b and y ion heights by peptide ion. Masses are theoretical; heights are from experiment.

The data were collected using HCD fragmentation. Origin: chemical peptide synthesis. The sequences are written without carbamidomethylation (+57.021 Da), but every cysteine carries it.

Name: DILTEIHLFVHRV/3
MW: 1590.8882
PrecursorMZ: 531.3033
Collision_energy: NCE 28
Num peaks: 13
229.118 19 b2
274.187 1 y2
342.202 2 b3
411.246 2 y3
454.267 5 y7++
510.315 2 y4
510.809 5 y8++
575.330 7 y9++
625.854 42 y10++
657.383 5 y5
682.396 100 y11++
770.467 3 y6
907.526 2 y7

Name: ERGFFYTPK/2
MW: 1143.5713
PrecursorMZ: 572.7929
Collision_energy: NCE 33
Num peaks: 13
147.113 25 y1
244.166 100 y2
286.151 5 b2
345.213 8 y3
451.214 2 b7++
490.241 8 b4
508.277 6 y4
637.309 32 b5
655.345 1 y5
800.373 33 b6
859.435 2 y7
901.420 39 b7
998.473 1 b8

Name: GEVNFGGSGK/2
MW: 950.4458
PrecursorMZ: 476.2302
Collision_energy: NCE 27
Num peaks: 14
147.113 2 y1
187.071 62 b2
204.134 5 y2
286.140 10 b3
291.166 4 y3
333.664 2 y7++
348.188 8 y4
383.198 14 y8++
400.183 3 b4
405.209 46 y5
547.251 3 b5
552.278 52 y6
666.321 100 y7
765.389 71 y8

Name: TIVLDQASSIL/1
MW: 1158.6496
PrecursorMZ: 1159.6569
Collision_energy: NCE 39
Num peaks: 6
215.139 100 b2
314.207 50 b3
427.292 5 b4
542.318 4 b5
670.377 1 b6
741.414 2 b7

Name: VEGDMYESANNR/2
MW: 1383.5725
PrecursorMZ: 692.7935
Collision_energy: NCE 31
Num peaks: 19
175.119 6 y1
229.118 55 b2
286.140 10 b3
401.167 24 b4
403.205 9 y3
427.194 2 y7++
474.242 15 y4
492.714 1 y8++
532.207 4 b5
561.274 64 y5
643.259 3 y11++
690.317 89 y6
695.271 3 b6
824.313 1 b7
853.380 94 y7
984.420 45 y8
1099.447 15 y9
1156.469 100 y10
1285.511 16 y11

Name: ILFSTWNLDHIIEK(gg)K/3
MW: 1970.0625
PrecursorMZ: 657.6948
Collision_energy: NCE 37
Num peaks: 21
147.113 35 y1
227.175 91 b2
374.244 33 b3
389.251 72 y2
441.264 8 y6++
518.293 37 y3
555.319 7 y8++
612.341 10 y9++
631.377 75 y4
705.380 20 y10++
744.461 40 y5
755.904 18 y11++
799.420 26 y12++
872.954 16 y13++
881.520 36 y6
975.530 100 b8
996.547 45 y7
1109.631 25 y8
1223.674 28 y9
1227.616 8 b10
1409.754 8 y10

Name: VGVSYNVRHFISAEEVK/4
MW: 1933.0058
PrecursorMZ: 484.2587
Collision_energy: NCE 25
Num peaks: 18
147.113 4 y1
157.097 8 b2
246.181 7 y2
387.205 1 b10+++
424.900 2 b11+++
506.770 5 b9++
531.279 5 y13+++
560.290 21 y14+++
575.304 3 y5
580.304 7 b10++
593.313 22 y15+++
612.320 100 y16+++
662.336 19 y6
714.883 5 y12++
775.420 5 y7
796.415 5 y13++
839.931 15 y14++
844.923 4 b15++

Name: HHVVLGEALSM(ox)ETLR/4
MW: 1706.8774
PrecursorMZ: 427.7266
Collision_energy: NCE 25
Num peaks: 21
175.119 28 y1
237.135 21 b4++
275.125 40 b2
288.203 15 y2
293.677 11 b5++
322.187 19 b6++
333.168 21 y5++
374.194 51 b3
376.684 26 y6++
386.709 68 b7++
389.251 49 y3
422.227 60 b8++
473.262 100 b4
518.293 98 y4
586.346 21 b5
643.367 11 b6
665.329 26 y5
752.361 79 y6
772.410 64 b7
843.447 53 b8
865.445 9 y7

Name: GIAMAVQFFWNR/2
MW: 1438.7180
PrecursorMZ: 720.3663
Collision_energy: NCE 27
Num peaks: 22
171.113 24 b2
175.119 8 y1
242.150 61 b3
289.162 19 y2
373.190 20 b4
444.228 19 b5
449.222 3 y6++
475.241 30 y3
498.756 3 y7++
543.296 16 b6
599.795 5 y9++
622.310 38 y4
635.313 17 y10++
671.354 3 b7
769.378 67 y5
818.423 3 b8
897.437 100 y6
965.491 3 b9
996.505 79 y7
1067.542 72 y8
1198.583 34 y9
1269.620 20 y10